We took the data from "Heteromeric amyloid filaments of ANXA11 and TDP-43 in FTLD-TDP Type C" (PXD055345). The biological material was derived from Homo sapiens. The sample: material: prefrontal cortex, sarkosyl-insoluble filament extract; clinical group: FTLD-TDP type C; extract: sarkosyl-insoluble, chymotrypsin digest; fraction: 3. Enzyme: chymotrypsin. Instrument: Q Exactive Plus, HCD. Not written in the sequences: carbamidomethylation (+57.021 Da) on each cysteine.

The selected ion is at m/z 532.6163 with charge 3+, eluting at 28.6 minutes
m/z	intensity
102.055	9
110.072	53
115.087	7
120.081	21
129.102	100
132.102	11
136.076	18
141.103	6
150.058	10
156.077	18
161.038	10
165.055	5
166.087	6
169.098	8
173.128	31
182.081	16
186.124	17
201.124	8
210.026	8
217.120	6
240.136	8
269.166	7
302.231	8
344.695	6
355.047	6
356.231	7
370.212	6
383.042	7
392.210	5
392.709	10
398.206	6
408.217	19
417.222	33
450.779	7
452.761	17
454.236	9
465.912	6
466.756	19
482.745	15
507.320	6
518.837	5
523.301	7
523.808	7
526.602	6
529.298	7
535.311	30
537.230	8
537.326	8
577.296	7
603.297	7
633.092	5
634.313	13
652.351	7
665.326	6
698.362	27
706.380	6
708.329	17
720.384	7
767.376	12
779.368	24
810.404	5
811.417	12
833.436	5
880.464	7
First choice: SLKNCILDDKRPH
Certainty: 99%
Modified residues: only the fixed ones
Formula: C67H114N22O21S
Monoisotopic mass: 1594.8250 Da
Explained intensity: 27%
Backbone bonds with an ion: 9 of 12
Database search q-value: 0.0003
Precursor neutral mass: 1594.827 Da
Specificity: one end was not made by the enzyme
Residues the ladder does not order: S1-L2, K10-P12
Interpreted peaks:
156.077,y1
537.326,y4
269.166,y4++
652.351,y5
767.376,y6
880.464,y7
577.296,y9++
634.313,y10++
698.362,y11++
465.912,y11+++
201.124,b2
603.297,b5
173.128,a2
356.231,internal LKN
110.072,immonium H